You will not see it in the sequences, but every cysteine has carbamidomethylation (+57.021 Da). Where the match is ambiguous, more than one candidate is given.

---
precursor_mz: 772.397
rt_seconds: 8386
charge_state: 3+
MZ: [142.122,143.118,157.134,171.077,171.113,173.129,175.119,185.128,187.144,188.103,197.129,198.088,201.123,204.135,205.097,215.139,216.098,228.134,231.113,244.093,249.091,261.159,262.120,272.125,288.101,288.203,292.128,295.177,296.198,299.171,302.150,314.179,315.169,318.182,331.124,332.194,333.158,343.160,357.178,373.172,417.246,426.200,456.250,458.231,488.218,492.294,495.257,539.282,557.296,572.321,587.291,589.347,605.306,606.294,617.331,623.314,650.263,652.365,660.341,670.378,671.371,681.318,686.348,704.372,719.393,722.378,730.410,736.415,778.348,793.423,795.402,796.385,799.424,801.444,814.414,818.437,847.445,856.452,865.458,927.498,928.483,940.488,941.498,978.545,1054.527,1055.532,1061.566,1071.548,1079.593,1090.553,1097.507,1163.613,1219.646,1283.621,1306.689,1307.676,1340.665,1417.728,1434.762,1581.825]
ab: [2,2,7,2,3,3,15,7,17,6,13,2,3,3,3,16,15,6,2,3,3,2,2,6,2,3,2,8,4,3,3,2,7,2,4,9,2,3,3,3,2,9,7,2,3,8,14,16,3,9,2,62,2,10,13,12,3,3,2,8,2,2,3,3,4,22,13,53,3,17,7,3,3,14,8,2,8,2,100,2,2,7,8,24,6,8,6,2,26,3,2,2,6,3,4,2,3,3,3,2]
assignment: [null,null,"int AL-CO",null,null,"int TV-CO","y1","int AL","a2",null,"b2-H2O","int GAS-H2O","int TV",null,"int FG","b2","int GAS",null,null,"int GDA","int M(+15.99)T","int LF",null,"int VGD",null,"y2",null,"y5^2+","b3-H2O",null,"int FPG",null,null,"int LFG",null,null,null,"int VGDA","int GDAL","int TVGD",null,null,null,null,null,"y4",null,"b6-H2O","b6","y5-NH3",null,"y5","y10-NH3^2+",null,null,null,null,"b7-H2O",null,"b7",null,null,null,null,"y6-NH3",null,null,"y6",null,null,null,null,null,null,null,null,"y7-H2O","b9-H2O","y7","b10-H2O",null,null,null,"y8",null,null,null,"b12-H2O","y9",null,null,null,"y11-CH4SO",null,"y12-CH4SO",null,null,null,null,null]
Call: ITVGDALFGASGM(+15.99)TIEFPGFLR - 99%
Formula: C106H163N25O31S
Cleavages seen: 11 of 21
Taxon: Bdellovibrio bacteriovorus
Neutral mass: 2314.169 Da

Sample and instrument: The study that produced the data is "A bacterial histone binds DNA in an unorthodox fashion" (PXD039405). Sample conditions: organism: Bdellovibrio bacteriovorus; material: cells; extract: whole cell extract; method: Q Exactive, HCD, 120 min gradient. Protein cleavage by trypsin. The experiment used HCD for fragmentation.